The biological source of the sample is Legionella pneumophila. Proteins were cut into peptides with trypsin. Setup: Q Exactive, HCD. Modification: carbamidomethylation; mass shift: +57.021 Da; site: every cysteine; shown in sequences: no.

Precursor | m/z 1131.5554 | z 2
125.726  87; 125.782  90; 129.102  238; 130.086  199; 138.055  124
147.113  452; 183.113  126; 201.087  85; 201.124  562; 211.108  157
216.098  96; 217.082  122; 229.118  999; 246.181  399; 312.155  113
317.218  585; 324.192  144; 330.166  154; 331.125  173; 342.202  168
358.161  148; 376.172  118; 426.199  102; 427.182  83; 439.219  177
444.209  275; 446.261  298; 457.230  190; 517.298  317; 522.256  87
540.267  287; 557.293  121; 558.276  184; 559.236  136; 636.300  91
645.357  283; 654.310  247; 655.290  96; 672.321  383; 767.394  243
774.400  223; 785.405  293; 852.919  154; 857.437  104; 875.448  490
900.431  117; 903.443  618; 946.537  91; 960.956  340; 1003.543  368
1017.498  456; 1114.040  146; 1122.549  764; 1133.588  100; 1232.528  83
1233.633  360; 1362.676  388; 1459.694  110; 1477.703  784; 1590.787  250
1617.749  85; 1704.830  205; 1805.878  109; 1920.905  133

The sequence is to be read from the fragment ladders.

In neutral form, the 2+ precursor at m/z 1131.5554 has a mass of 2261.096 Da.

The y ladder begins at 19.018 (water plus a proton) and is read from the C-terminus:
y1 147.113: +128.095 = K
y2 246.181: +99.068 = V
y3 317.218: +71.037 = A
y4 446.261: +129.043 = E
y5 517.298: +71.037 = A
y6 645.357: +128.059 = Q
y7 774.400: +129.043 = E
y8 875.448: +101.048 = T
y9 1003.543: +128.095 = K
y11 1233.633: +230.090 = a mass that would fit E + T, or M + V
y12 1362.676: +129.043 = E
y13 1477.703: +115.027 = D
y14 1590.787: +113.084 = L/I
y15 1704.830: +114.043 = N
y16 1805.878: +101.048 = T
y17 1920.905: +115.027 = D
Beyond the last y ion, up to the whole peptide (MH+): 341.20 = an unread stretch

b ladder (N-terminus first), start = proton (1.007):
b2 229.118: +228.111 = a mass that would fit D + L/I, or E + V, or M + P
b3 342.202: +113.084 = L/I
b4 457.230: +115.028 = D
b5 558.276: +101.046 = T
b6 672.321: +114.045 = N
b7 785.405: +113.084 = L/I
b8 900.431: +115.026 = D
b(n) 1617.749: +717.318 = an unread stretch

That gives <228.111>LDTNLDE<230.090>KTEQAEAVK; these steps do not settle the rest. Any L could be I.

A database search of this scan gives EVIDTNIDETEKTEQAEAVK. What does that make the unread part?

228.111: EV, 228.111 by calculation
230.090: TE, 230.090 by calculation
The peptide's calculated mass is 2261.091 Da.

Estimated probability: 99%
Matched peaks: 229.118 is b2; 1477.703 is y13; 1122.549 is parent-H2O++; 903.443 is y16++; 317.218 is y3; 201.124 is a2; 875.448 is y8; 1017.498 is y18++; 147.113 is y1; 246.181 is y2; 1362.676 is y12; 672.321 is b6; 1003.543 is y9; 1233.633 is y11; 960.956 is y17++; 517.298 is y5; 446.261 is y4; 785.405 is b7; 540.267 is b5-H2O; 645.357 is y6; 444.209 is int(IDTN); 1590.787 is y14; 654.310 is b6-H2O; 767.394 is b7-H2O; 129.102 is y1-H2O; 774.400 is y7; 1704.830 is y15; 130.086 is y1-NH3; 457.230 is b4; 558.276 is b5; 439.219 is b4-H2O; 331.125 is int(DTN); 342.202 is b3; 211.108 is b2-H2O; 852.919 is y15++; 330.166 is int(IDT); 358.161 is int(IDE); 324.192 is b3-H2O; 1920.905 is y17; 217.082 is int(DT); 900.431 is b8; 312.155 is int(IDT-H2O); 1459.694 is y13-H2O; 1805.878 is y16; 857.437 is y8-H2O; 216.098 is int(TN); 655.290 is b6-NH3; 201.087 is int(AE); 1617.749 is b14